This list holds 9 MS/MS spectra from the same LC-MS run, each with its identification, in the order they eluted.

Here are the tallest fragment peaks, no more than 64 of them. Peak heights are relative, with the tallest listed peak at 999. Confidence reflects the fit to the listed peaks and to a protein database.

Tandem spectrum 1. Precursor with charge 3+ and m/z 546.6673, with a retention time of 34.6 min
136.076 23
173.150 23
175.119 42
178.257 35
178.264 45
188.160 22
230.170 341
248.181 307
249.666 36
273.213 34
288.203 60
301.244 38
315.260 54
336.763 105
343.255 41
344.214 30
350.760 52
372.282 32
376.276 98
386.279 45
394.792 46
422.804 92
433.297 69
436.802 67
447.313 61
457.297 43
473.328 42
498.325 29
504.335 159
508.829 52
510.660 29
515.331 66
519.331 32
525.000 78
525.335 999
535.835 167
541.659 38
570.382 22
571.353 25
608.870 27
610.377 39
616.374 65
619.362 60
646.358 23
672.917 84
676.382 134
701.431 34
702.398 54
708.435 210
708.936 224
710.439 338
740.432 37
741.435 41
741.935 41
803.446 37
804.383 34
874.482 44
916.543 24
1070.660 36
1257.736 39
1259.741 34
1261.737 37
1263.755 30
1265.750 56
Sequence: (tmt)-LK(tmt)ATM(ox)DAGK(tmt)
How sure: 0.90
Marked peaks:
230.170	tag ion
315.260	a1
343.255	b1
350.760	b2++
376.276	y1
386.279	b3++
433.297	y2
436.802	b4++
504.335	y3
525.335	p-CH4SO+++
619.362	y4
702.398	y5-CH4SO
803.446	y6-CH4SO
874.482	y7-CH4SO
1070.660	b6-CH4SO

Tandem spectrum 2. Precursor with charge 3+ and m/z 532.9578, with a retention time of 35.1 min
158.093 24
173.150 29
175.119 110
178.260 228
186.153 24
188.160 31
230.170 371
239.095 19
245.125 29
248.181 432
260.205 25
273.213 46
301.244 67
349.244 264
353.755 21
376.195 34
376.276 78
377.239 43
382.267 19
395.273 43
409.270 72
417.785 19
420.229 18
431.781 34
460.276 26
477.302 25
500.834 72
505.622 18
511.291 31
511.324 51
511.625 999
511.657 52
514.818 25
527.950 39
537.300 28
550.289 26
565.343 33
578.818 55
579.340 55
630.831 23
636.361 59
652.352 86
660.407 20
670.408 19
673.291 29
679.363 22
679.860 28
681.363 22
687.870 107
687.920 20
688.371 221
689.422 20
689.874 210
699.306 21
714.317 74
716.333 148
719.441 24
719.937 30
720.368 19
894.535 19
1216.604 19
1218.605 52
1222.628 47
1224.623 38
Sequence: (tmt)-FM(ox)K(tmt)PGGENSR
How sure: 0.90
Protein: Sterol carrier protein 2 (Scp2, G3GW11)
Marked peaks:
158.093	y1-NH3
175.119	y1
230.170	tag ion
245.125	y2-NH3
349.244	a1
376.195	y3
377.239	b1
460.276	b2-CH4SO
511.625	p-CH4SO+++
537.300	y8++
699.306	y7-NH3
716.333	y7

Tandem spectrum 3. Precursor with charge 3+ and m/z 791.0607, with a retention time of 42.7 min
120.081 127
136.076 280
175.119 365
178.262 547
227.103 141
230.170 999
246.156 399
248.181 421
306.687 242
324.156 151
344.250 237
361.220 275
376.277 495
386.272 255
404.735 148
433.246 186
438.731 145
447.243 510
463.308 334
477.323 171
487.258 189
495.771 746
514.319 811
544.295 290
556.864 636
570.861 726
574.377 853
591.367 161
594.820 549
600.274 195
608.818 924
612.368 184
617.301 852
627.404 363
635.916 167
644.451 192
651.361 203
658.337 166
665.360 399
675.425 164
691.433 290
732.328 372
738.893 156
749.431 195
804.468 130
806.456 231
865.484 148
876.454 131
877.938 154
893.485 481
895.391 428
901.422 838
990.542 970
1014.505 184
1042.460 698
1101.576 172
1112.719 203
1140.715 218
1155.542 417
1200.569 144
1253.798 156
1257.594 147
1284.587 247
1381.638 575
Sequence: (tmt)-RPEHSGPPELFYDQNEAR
How sure: 0.99
Marked peaks:
120.081	Imm-F
136.076	Imm-Y
175.119	y1
227.103	internal PE
230.170	tag ion
246.156	y2
306.687	b3++
324.156	internal PPE
386.272	b1
438.731	b6-NH3++
447.243	b6++
487.258	b7-NH3++
495.771	b7++
544.295	b8++
600.274	y5-NH3
608.818	b9++
612.368	b3
617.301	y5
665.360	b10++
732.328	y6
738.893	b11++
749.431	b4
865.484	a6
876.454	b6-NH3
877.938	b13++
893.485	b6
895.391	y7
990.542	b7
1042.460	y8
1155.542	y9
1284.587	y10
1381.638	y11

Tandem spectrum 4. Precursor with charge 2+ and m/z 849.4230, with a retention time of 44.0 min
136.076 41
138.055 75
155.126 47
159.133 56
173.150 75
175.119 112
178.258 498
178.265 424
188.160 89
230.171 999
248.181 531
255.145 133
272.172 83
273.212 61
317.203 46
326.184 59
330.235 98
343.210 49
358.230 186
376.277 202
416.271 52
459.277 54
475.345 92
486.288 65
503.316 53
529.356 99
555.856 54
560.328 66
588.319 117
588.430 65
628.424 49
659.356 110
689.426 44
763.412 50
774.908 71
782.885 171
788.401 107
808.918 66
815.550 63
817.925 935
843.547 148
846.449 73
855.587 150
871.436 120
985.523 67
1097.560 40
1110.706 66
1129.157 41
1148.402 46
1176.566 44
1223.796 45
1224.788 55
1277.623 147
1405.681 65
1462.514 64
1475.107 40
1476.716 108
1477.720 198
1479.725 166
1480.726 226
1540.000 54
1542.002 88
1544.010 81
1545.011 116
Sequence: (tmt)-QTEAEM(ox)LYGSAPR
How sure: 0.90
Protein: Protein regulator of cytokinesis 1 isoform X1 (Prc1, A0A9J7FMG0)
Marked peaks:
136.076	Imm-Y
175.119	y1
230.171	tag ion
255.145	y2-NH3
272.172	y2
326.184	y3-NH3
330.235	a1
343.210	y3
358.230	b1
459.277	b2
560.328	a3
588.319	b3
659.356	b4
763.412	y7
788.401	b5
846.449	y8-CH4SO
871.436	b6-CH4SO

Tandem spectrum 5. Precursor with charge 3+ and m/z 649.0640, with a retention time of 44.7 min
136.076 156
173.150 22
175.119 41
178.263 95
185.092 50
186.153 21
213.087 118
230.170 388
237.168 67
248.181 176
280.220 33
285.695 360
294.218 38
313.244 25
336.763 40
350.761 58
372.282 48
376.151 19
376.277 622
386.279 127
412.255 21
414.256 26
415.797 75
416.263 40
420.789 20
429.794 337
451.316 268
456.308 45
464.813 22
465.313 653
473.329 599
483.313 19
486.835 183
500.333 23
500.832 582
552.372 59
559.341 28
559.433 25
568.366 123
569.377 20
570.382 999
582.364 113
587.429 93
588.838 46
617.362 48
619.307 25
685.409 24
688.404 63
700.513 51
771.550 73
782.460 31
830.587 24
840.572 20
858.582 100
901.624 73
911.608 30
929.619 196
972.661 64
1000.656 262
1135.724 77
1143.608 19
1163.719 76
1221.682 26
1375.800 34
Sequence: (tmt)-K(tmt)LASAAYPDPPK(tmt)
How sure: 0.99
Marked peaks:
136.076	Imm-Y
185.092	internal PD-CO
213.087	internal PD
230.170	tag ion
237.168	y2++
285.695	y3++
294.218	b1++
350.761	b2++
376.151	internal YPD
376.277	y1
386.279	b3++
420.789	b4-H2O++
429.794	b4++
465.313	b5++
473.329	y2
500.832	b6++
552.372	y3-H2O
559.433	a1
570.382	y3
582.364	b7++
587.429	b1
685.409	y4
688.404	b9++
700.513	b2
771.550	b3
782.460	y5
830.587	a4
840.572	b4-H2O
858.582	b4
901.624	a5
911.608	b5-H2O
929.619	b5
972.661	a6
1000.656	b6
1135.724	a7
1163.719	b7
1375.800	b9

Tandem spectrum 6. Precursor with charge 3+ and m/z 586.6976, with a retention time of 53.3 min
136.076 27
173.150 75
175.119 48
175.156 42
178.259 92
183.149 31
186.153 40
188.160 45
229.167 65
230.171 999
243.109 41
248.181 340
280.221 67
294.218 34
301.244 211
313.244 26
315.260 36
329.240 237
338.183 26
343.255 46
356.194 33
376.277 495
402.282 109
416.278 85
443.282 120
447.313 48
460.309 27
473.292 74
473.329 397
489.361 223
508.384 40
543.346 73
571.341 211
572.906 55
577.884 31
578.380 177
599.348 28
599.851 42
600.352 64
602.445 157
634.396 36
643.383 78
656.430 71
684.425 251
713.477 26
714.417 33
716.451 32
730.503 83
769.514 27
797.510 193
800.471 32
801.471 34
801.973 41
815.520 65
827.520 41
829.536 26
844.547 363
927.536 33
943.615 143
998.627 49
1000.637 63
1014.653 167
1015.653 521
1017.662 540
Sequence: (tmt)-K(tmt)PFPLEDPK(tmt)
How sure: 0.90
Marked peaks:
230.171	tag ion
294.218	b1++
376.277	y1
416.278	b3++
473.329	y2
643.383	b7++
927.536	y6

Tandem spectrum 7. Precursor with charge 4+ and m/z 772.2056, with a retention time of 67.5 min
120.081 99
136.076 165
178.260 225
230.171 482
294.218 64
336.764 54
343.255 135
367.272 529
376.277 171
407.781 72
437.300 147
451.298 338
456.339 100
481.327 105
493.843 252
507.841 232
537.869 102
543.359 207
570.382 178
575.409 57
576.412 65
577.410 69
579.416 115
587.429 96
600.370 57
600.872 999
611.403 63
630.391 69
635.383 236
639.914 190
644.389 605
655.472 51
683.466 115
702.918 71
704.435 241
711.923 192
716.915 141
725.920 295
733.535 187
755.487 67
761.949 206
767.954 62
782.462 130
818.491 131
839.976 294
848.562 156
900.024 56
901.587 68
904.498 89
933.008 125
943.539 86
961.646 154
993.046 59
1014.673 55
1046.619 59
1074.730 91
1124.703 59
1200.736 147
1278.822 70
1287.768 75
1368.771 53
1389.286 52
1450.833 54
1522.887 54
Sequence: (tmt)-K(tmt)LGGSLADSYLDEGFLLDK(tmt)K(tmt)
How sure: 0.99
Protein: T-complex protein 1 subunit beta (Cct2, G3HZ42)
Marked peaks:
120.081	Imm-F
136.076	Imm-Y
230.171	tag ion
294.218	b1++
367.272	y2++
376.277	y1
407.781	b4++
451.298	b5++
481.327	y4++
507.841	b6++
537.869	y5++
543.359	b7++
587.429	b1
600.872	b8++
611.403	y6++
635.383	b9-H2O++
639.914	y7++
644.389	b9++
704.435	y8++
716.915	b10-H2O++
725.920	b10++
733.535	y2
761.949	y9++
767.954	p-NH3++++
782.462	b11++
818.491	y10++
839.976	b12++
848.562	y3
900.024	y11++
901.587	b5
904.498	b13++
933.008	b14++
943.539	y12++
961.646	y4
1014.673	b6
1074.730	y5
1200.736	b8
1278.822	y7
1287.768	b9
1450.833	b10
1522.887	y9

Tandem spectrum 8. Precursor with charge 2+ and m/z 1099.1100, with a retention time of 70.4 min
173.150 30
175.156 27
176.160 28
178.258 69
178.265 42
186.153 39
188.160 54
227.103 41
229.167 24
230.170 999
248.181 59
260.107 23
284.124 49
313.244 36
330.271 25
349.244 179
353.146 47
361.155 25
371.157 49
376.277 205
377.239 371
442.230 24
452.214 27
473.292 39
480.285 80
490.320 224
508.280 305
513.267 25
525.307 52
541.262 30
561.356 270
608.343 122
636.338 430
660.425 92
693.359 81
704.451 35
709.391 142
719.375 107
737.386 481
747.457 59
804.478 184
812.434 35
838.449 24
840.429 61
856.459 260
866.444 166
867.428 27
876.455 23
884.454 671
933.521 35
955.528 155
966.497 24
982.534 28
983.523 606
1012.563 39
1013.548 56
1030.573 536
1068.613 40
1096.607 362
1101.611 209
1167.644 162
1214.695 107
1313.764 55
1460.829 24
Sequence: (tmt)-FMQTFVLAPEGSVANK(tmt)
How sure: 0.99
Marked peaks:
227.103	internal PE
230.170	tag ion
260.107	internal MQ
284.124	internal PEG
349.244	a1
361.155	internal MQT
371.157	internal PEGS
376.277	y1
377.239	b1
473.292	y2-NH3
480.285	a2
490.320	y2
508.280	b2
541.262	internal PEGSVA
561.356	y3
608.343	a3
636.338	b3
660.425	y4
709.391	a4
719.375	b4-H2O
737.386	b4
747.457	y5
804.478	y6
856.459	a5
866.444	b5-H2O
867.428	b5-NH3
884.454	b5
933.521	y7
955.528	a6
966.497	b6-NH3
983.523	b6
1012.563	y8-H2O
1013.548	y8-NH3
1030.573	y8
1068.613	a7
1096.607	b7
1101.611	y9
1167.644	b8
1214.695	y10
1313.764	y11
1460.829	y12

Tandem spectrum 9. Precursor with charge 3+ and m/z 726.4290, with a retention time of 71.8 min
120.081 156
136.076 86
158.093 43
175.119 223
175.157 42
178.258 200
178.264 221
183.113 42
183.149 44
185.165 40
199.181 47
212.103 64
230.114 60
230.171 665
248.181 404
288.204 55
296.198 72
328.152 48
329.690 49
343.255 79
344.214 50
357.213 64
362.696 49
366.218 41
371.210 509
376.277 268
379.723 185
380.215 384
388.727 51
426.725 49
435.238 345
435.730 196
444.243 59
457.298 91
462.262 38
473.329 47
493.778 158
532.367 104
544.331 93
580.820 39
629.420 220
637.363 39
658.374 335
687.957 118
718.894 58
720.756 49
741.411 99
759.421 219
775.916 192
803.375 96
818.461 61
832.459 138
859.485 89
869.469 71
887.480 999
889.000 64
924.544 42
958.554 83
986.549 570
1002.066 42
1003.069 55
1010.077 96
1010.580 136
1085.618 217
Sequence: (tmt)-NNTEDK(tmt)LYNLLLLR
How sure: 0.90
Marked peaks:
136.076	Imm-Y
158.093	y1-NH3
175.119	y1
230.171	tag ion
288.204	y2
344.214	b1
580.820	b6++
637.363	b7++
687.957	y9++
718.894	b8++
720.756	p-NH3+++
775.916	b9++
803.375	b5
832.459	b10++
889.000	b11++

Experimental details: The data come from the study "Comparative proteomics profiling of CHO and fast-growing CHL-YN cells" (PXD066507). The origin of the sample is Cricetulus griseus. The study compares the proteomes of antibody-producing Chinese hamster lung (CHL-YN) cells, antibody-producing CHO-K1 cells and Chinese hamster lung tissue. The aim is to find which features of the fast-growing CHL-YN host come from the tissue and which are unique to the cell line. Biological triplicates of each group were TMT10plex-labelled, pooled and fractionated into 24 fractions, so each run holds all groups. Protein cleavage by trypsin. Acquisition: HCD on Orbitrap Fusion Lumos.